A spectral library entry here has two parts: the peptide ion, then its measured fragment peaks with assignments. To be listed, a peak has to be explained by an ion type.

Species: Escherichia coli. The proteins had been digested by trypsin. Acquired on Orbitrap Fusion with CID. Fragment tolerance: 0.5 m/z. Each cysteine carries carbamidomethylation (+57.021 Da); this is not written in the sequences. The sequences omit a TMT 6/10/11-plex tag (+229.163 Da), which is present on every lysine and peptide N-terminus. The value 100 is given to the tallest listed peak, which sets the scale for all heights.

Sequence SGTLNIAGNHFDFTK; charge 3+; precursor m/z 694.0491
1058.40 10.7 (b9 13C); 1057.55 38.5 (b9); 1023.49 8.1 (y6); 943.49 8.9 (b8);
887.43 23.2 (y5 13C); 886.44 100.0 (y5); 853.02 5.7 (b14++); 816.50 7.7 (b6 13C);
815.48 19.8 (b6); 802.41 14.7 (b13++); 740.37 16.6 (y4 13C); 739.36 75.6 (y4);
728.82 39.4 (b12++); 702.27 16.1 (b5); 688.26 24.5 (parent-H2O+++); 671.56 52.6 (b11++);
633.31 11.6 (y9++); 625.26 9.9 (y3 13C); 624.32 46.9 (y3); 597.78 64.9 (y8++ or b10++);
588.39 13.0 (b4); 512.32 20.3 (y6++); 477.27 19.2 (y2); 475.28 4.8 (b3);
376.18 23.5 (y1)
P(correct): 99%

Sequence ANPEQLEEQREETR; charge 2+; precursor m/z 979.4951
1683.60 8.9 (b12 13C); 1682.79 89.1 (b12); 1543.67 12.9 (y12); 1526.58 13.3 (y12-NH3);
1317.52 12.8 (y10); 1300.58 8.9 (y10-NH3); 1268.49 24.0 (b9); 1172.38 6.9 (y9-NH3);
1141.52 13.3 (b8 13C); 1140.52 82.9 (b8); 1011.43 50.5 (b7); 970.39 100.0 (parent-H2O++);
947.23 30.4 (y7); 929.37 10.7 (y7-H2O); 892.65 26.4 (b13++); 882.37 15.4 (b6);
819.34 7.1 (y6 13C); 818.32 26.3 (y6); 800.37 27.7 (y6-H2O); 769.31 20.5 (b5);
672.23 5.6 (y5-H2O); 641.31 25.3 (b4); 613.24 10.6 (a4); 416.15 6.3 (b2 13C);
415.16 35.0 (b2)
P(correct): 99%